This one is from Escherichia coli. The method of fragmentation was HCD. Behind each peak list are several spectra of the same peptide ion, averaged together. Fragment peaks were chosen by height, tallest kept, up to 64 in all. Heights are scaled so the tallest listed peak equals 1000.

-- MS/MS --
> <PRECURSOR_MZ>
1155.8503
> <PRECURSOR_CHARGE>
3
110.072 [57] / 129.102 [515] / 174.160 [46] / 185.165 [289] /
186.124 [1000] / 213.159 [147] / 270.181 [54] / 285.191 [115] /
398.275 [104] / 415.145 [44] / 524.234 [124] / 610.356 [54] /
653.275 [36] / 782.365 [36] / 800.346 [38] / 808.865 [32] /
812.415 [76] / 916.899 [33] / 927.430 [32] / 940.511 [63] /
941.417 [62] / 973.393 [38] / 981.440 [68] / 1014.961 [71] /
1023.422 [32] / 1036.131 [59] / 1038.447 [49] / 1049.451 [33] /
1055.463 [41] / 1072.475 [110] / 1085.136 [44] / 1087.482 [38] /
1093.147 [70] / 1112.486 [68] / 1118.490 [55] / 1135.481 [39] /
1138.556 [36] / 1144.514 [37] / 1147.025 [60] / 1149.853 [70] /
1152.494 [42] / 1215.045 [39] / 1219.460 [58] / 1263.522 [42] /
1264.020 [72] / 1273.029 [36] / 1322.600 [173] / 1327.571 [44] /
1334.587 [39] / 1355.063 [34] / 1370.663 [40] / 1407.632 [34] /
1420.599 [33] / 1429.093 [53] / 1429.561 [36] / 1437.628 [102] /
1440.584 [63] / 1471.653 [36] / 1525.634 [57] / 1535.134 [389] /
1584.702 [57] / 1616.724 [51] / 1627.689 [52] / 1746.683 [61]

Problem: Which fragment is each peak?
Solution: 110.072 imm. H; 185.165 a2; 213.159 b2; 270.181 b3; 285.191 VGK internal; 398.275 b4; 415.145 PDSD internal; 524.234 y5; 610.356 b6; 653.275 y6; 800.346 y7; 808.865 b15++; 812.415 b8; 916.899 y16-NH3++; 940.511 b9; 941.417 b17++; 1014.961 b18++; 1038.447 y9; 1072.475 b19++; 1085.136 y29+++; 1135.481 y10-NH3; 1149.853 p-H2O+++; 1152.494 y10; 1263.522 y22++; 1264.020 y22++ isotope; 1322.600 y12; 1327.571 y23++; 1370.663 b13; 1420.599 y13-NH3; 1437.628 y13; 1471.653 b26++; 1525.634 y27-H2O++; 1584.702 y14; 1616.724 b15

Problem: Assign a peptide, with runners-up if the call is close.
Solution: IVGKPDSDKPSMDMDQHFN(+0.98)GINHTFEYGDGI - confident